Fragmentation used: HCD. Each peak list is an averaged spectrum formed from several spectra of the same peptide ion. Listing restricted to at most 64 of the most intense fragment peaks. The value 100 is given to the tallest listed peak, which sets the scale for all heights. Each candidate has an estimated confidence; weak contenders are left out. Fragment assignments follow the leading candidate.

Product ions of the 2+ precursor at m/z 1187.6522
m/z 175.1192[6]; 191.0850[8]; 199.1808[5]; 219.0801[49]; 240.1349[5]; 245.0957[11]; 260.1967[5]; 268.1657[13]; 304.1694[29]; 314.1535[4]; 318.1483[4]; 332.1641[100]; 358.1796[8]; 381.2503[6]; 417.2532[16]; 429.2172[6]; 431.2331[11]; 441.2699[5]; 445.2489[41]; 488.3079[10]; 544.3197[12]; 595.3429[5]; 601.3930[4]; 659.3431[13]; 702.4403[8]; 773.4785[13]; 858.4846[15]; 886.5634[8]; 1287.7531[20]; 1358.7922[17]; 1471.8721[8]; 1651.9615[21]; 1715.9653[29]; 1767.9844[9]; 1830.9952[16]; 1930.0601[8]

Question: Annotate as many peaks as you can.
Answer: y2 = 260.1967, y4 = 488.3079, y5 = 601.3930, y6 = 702.4403, y7 = 773.4785, y8 = 886.5634, y13 = 1287.7531, y14 = 1358.7922, y15 = 1471.8721, y17 = 1715.9653, y17^2+ = 858.4846, y18 = 1830.9952, y19 = 1930.0601, b2 = 219.0801, b3 = 332.1641, b4 = 445.2489, b5 = 544.3197, b6 = 659.3431, y17-CH4SO = 1651.9615, b3-CH4SO = 268.1657, b3-H2O = 314.1535, b4-CH4SO = 381.2503, b6-CH4SO = 595.3429, a2 = 191.0850, a3 = 304.1694, a4 = 417.2532, internal-PM[Oxidation] = 245.0957, internal-PM[Oxidation]L = 358.1796, internal-PM[Oxidation]LA = 429.2172, internal-LIVD = 441.2699

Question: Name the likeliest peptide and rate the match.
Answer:
1. M[Oxidation]ALIVDPM[Oxidation]LATGGSVIATIDLLK (prob. 0.99)

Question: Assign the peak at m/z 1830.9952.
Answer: The peak at m/z 1830.9952 is the ion y18, which here means the last 18 residues (DPMLATGGSVIATIDLLK), charge 1+.

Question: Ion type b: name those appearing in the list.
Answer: b2, b3, b4, b5 and b6.

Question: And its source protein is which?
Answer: Uracil phosphoribosyltransferase (upp, P0A8F0), residues 125 to 147.